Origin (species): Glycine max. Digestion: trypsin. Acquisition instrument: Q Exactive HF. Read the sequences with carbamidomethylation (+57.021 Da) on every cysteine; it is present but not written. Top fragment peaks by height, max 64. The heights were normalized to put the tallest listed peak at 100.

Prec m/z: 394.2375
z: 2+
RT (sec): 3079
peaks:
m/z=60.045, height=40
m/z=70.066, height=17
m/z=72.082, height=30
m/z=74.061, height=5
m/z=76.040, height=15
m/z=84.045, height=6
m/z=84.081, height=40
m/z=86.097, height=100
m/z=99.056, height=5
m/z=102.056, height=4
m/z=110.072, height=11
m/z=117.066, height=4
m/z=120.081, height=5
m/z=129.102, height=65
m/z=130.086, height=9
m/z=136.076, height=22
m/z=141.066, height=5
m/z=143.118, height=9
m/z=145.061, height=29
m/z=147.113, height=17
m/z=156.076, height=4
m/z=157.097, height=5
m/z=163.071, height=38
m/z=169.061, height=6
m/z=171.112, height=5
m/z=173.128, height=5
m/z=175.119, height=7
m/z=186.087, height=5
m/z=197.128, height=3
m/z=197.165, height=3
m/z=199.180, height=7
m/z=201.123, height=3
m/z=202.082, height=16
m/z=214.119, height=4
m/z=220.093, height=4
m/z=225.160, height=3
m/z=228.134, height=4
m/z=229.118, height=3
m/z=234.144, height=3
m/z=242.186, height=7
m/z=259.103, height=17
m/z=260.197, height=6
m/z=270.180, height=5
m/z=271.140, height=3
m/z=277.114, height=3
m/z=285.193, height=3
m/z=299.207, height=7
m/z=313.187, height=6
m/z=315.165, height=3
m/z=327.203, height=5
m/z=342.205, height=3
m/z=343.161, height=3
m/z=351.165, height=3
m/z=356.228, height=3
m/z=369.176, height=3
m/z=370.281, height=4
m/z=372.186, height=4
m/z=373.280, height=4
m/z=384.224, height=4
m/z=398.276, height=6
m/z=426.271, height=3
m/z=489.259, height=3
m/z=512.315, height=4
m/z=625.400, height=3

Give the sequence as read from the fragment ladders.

For precursor m/z 394.2375 and charge 2+: neutral mass 786.460 Da.

y series read C-terminus first; origin at water plus a proton (19.018):
y1 76.040: +57.022 = G
y2 163.071: +87.031 = S
y3 220.093: +57.022 = G
y4 277.114: +57.021 = G
Last y ion to MH+: 510.35 = a stretch of undetermined residues

b ladder as read from the N-terminus, with a proton (1.007) as the base:
b2 242.186: +241.179 = a gap that fits K + L/I (order open)
b3 299.207: +57.021 = G
b4 398.276: +99.069 = V
b? 625.400: +227.124 = a gap that fits A + R, or L/I + N, or Q + V (order open)
Beyond the last b ion, up to the whole peptide (MH+, less water): 144.06 = a gap that fits G + S (order open)

b 398.276 plus y 277.114 differs from the neutral mass plus two protons by 113.09 = L/I

Putting the steps together: {241.179}GVLGGSG. This is not a full sequence. I and L are not distinguished.

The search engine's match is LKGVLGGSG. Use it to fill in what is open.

LK weighs 241.179, for the gap of 241.179.
Its calculated mass is 786.460 Da, and the precursor gives 786.460.

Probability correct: 99%
Annotation:
ion	m/z
y1	76.040
y2	163.071
y3	220.093
y4	277.114
b2	242.186
b3	299.207
b4	398.276
b7	625.400
y2-H2O	145.061
y3-H2O	202.082
y4-H2O	259.103
y5-H2O	372.186
b2-NH3	225.160
a4	370.281
int GV-CO	129.102
int LG-CO	143.118
int GV	157.097
int LG	171.112
int LGG	228.134
int GVL	270.180
int KGV	285.193
int LGGS	315.165
int GVLG	327.203
S immonium	60.045
V immonium	72.082
K-NH3 immonium	84.081
L/I immonium	86.097